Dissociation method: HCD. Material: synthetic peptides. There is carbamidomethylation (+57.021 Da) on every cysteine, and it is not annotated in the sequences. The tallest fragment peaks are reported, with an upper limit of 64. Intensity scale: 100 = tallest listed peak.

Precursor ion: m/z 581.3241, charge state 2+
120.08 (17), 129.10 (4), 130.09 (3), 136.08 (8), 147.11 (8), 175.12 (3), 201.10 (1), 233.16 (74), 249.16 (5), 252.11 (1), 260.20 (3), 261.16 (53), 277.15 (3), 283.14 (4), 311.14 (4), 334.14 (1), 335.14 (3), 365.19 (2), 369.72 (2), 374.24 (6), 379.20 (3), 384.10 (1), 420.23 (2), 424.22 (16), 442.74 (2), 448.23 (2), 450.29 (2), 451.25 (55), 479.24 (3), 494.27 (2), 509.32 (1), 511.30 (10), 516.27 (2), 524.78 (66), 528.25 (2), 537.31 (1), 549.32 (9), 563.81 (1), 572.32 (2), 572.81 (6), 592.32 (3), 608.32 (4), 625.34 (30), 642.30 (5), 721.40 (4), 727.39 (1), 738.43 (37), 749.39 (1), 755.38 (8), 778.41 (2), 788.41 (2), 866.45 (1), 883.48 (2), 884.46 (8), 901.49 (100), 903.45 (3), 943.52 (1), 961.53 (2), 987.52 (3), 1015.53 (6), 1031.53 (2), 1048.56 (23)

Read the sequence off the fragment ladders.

The precursor ion (m/z 581.3241, charge 2+) has a neutral mass of 1160.634 Da.

Series: y; read from: C-terminus; start: water plus a proton (19.018):
y1 147.11: +128.09 = K
y2 260.20: +113.09 = L/I
y3 374.24: +114.04 = N
y4 511.30: +137.06 = H
y5 625.34: +114.04 = N
y6 738.43: +113.09 = L/I
y7 901.49: +163.06 = Y
y8 1048.56: +147.07 = F
What is left from the last y ion to MH+: 113.08 = L/I

b series, read from the N-terminus, starting from a proton (1.007):
b2 261.16: +260.15 = tentatively F + L/I, order unknown
b3 424.22: +163.06 = Y
b4 537.31: +113.09 = L/I
b6 788.41: +251.10 = tentatively H + N, order unknown
b8 1015.53: +227.12 = tentatively A + R, or L/I + N, or Q + V, order unknown
MH+ minus water minus the last b ion: 128.10 = K

The spectrum is assigned to IFYINHNIK, calculated mass 1160.634 Da. These steps cannot tell L from I.

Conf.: very high, 99%
Assignments:
* 147.11 = y(1)+ +K
* 260.20 = y(2)+ +I
* 374.24 = y(3)+ +N
* 511.30 = y(4)+ +H
* 625.34 = y(5)+ +N
* 738.43 = y(6)+ +I
* 369.72 = y(6)++
* 901.49 = y(7)+ +Y
* 451.25 = y(7)++
* 1048.56 = y(8)+ +F
* 524.78 = y(8)++
* 261.16 = b(2)+ +IF
* 424.22 = b(3)+ +Y
* 537.31 = b(4)+ +I
* 788.41 = b(6)+ +NH
* 1015.53 = b(8)+ +NI
* 129.10 = y(1)-H2O+
* 130.09 = y(1)-NH3+
* 494.27 = y(4)-NH3+
* 608.32 = y(5)-NH3+
* 721.40 = y(6)-NH3+
* 884.46 = y(7)-NH3+
* 442.74 = y(7)-NH3++
* 1031.53 = y(8)-NH3+
* 516.27 = y(8)-NH3++
* 233.16 = a(2)+
* 509.32 = a(4)+
* 572.32 = parent-H2O++
* 572.81 = parent-NH3++
* 249.16 = internal YI-CO
* 252.11 = internal NH
* 277.15 = internal YI
* 283.14 = internal FY-CO
* 311.14 = internal FY
* 365.19 = internal INH
* 479.24 = internal INHN
* 528.25 = internal YINH
* 120.08 = Imm-F
* 136.08 = Imm-Y